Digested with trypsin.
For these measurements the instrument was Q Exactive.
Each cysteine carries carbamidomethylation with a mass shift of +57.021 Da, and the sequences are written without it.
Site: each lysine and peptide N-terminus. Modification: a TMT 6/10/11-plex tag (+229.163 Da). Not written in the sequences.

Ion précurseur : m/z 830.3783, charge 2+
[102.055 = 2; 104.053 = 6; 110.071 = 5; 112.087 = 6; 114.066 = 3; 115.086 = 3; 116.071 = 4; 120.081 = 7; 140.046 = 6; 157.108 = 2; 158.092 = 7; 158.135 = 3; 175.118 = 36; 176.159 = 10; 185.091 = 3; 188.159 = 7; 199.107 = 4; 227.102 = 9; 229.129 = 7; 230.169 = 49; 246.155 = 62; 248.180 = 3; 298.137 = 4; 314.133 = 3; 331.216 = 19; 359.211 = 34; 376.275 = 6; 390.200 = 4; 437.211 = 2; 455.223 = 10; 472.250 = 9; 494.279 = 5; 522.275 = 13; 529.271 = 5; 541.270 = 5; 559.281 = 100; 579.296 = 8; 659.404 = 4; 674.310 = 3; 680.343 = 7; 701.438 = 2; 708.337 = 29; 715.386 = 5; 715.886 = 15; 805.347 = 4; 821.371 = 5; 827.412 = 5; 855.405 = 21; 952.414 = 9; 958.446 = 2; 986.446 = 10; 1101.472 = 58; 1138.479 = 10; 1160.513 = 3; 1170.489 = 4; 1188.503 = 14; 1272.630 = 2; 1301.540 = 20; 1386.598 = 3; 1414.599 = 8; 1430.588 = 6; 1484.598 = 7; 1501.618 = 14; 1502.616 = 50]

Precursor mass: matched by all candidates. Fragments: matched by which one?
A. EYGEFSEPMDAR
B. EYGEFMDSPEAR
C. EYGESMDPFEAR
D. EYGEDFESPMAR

Answer: B (EYGEFMDSPEAR).

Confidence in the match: 99%
Peak annotations: 559.281: y5, 246.155: y2, 1101.472: b7, 230.169: intact tag, 175.118: y1, 359.211: b1, 708.337: b4, 855.405: b5, 1301.540: y11, 331.216: a1, 1188.503: b8, 522.275: b2, 1138.479: y10, 986.446: b6, 455.223: y4-NH3, 227.102: internal PE, 952.414: y8, 472.250: y4, 1414.599: b10, 579.296: b3, 229.129: y2-NH3, 680.343: a4, 158.092: y1-NH3, 120.081: immonium F, 112.087: immonium R-NH3, 104.053: immonium M, 494.279: a2, 821.371: prec-H2O(2+), 541.270: y5-H2O, 827.412: a5, 805.347: y7, 1170.489: b8-H2O, 199.107: internal PE-CO, 298.137: internal PEA, 1160.513: a8, 1386.598: a10, 185.091: internal SP, 314.133: internal SPE, 674.310: y6, 157.108: y1-H2O, 958.446: a6, 102.055: immonium E